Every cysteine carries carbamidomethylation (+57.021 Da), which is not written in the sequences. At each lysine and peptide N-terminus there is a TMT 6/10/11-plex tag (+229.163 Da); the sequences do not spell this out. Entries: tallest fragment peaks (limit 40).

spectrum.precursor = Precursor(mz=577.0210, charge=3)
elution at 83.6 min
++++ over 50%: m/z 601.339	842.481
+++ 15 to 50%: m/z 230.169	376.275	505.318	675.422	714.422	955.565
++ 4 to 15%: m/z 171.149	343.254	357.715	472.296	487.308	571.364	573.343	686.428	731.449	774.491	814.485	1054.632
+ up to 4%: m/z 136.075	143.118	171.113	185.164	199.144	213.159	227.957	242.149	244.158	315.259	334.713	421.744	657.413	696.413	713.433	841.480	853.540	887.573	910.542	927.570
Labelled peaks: 842.481 (b_5); 601.339 (b_3); 714.422 (b_4); 675.422 (y_4); 505.318 (y_2); 376.275 (y_1); 955.565 (b_6); 230.169 (tag ion); 472.296 (b_2); 814.485 (a_5); 774.491 (y_5); 343.254 (b_1); 573.343 (a_3); 686.428 (a_4); 171.149 (internal-VV-CO); 1054.632 (b_7); 487.308 (y_2-H2O); 927.570 (a_6); 171.113 (internal-VA); 242.149 (internal-LQ); 143.118 (internal-VA-CO); 185.164 (internal-LV-CO); 887.573 (y_6); 315.259 (a_1); 199.144 (internal-VV); 696.413 (b_4-H2O); 213.159 (internal-LV); 657.413 (y_4-H2O); 244.158 (y_2-H2O^2+)
Proposed peptides: {"IEELQLVVAEK": "near certain, 99%"}
Modifications: only the fixed ones
Elemental formula: C73[13C]8H139N15[15N]2O23
Theoretical neutral mass: 1728.0439 Da
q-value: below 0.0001
Source protein: 26S proteasome regulatory subunit 8 (Rpt6, O18413)
Species: Drosophila melanogaster
Order not shown by the fragments: V8-A9

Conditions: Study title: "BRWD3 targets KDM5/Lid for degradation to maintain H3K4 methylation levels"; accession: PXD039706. This sample is of Drosophila melanogaster origin. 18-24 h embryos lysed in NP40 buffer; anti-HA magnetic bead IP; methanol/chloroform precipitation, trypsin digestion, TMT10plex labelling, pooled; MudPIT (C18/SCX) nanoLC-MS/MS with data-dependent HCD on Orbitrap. Sample details: material: embryos; time: 18-24 h after egg laying; extract: anti-HA immunoprecipitation; mixed conditions: BRWD3-HA IP and Oregon-R control IP, 3 replicates each. Digestion of the proteins employed trypsin. Acquisition details: instrument Orbitrap Fusion, fragmentation HCD.